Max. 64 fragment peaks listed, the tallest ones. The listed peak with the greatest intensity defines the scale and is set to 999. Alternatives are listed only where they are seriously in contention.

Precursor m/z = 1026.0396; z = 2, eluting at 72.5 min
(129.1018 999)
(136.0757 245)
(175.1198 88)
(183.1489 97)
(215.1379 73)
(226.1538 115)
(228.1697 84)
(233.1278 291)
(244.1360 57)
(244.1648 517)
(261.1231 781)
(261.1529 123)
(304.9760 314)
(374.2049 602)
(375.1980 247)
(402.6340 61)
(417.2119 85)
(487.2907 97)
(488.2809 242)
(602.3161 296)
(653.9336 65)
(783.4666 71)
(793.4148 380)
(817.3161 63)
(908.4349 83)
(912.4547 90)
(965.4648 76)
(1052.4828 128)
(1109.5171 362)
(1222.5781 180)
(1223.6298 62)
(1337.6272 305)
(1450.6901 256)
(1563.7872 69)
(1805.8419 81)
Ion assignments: y2 +NK at 261.1529; y3 +N at 375.1980; y7 at 793.4148; y8 +N(+0.98) at 908.4349; y9 +G at 965.4648; y10 +S at 1052.4828; y11 +G at 1109.5171; y12 +L at 1222.5781; y13 +D at 1337.6272; y14 +I at 1450.6901; y17²⁺ +PYI at 912.4547; b2 +VK at 228.1697; b4 +PY at 488.2809; b15 at 1563.7872; y1-H2O at 129.1018; internal PYI at 374.2049; internal PYII at 487.2907; internal PYIID at 602.3161; Imm-Y at 136.0757
Top candidate: VKPYIIDLGSGN(+0.98)GTFLNNK
Confidence in the match: 0.98
Modified residues: deamidation on N12 | Molecular formula: C93H147N23O29 | Error: -4.3 ppm | Backbone bonds with an ion: 13 of 18 | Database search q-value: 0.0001 | Protein's organism: Mus musculus

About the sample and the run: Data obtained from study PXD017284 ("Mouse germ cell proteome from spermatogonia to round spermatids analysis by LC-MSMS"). organism=Mus musculus. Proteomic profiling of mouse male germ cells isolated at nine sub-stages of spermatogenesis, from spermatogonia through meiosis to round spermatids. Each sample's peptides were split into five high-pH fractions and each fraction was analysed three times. Recorded for this sample: material: male germ cells; fraction: fraction 4. Enzyme: trypsin. MS/MS on Q Exactive HF, fragmentation by HCD.